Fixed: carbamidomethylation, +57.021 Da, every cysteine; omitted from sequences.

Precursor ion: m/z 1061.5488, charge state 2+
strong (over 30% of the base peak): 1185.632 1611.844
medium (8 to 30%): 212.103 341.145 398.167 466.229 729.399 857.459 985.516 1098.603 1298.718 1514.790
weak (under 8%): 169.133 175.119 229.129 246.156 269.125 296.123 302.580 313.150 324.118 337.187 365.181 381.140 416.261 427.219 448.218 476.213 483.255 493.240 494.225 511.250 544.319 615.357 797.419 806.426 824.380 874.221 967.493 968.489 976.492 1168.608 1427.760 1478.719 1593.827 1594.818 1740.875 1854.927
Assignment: IGPNEPSELSIQQNAQGLAR
Conf.: 99%
Modifications: none | Chemical formula: C89H148N28O32 | Theoretical neutral mass: 2121.0814 Da | Precursor mass error: +0.8 ppm | Intensity explained: 89%
Peak annotations: 175.12: y1, 212.10: PN internal, 229.13: y2-NH3, 246.16: y2, 269.13: GPN internal, 341.15: PNE internal, 365.18: b4-NH3, 398.17: GPNE internal, 416.26: y4, 427.22: PSEL internal, 483.26: a5, 493.24: b5-H2O, 494.23: b5-NH3, 511.25: b5, 544.32: y5, 615.36: y6, 729.40: y7, 797.42: y15-H2O++, 806.43: y15++, 824.38: b8, 857.46: y8, 967.49: y18-H2O++, 968.49: y9-NH3, 976.49: y18++, 985.52: y9, 1098.60: y10, 1168.61: y11-NH3, 1185.63: y11, 1298.72: y12, 1427.76: y13, 1514.79: y14, 1593.83: y15-H2O, 1594.82: y15-NH3, 1611.84: y15, 1740.88: y16, 1854.93: y17

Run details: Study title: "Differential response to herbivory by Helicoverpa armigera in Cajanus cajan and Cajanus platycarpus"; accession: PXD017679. This sample is of Cajanus cajan origin. Recorded for this sample: material: leaf. Protein digestion was performed with trypsin. The measurements were made on Q Exactive HF.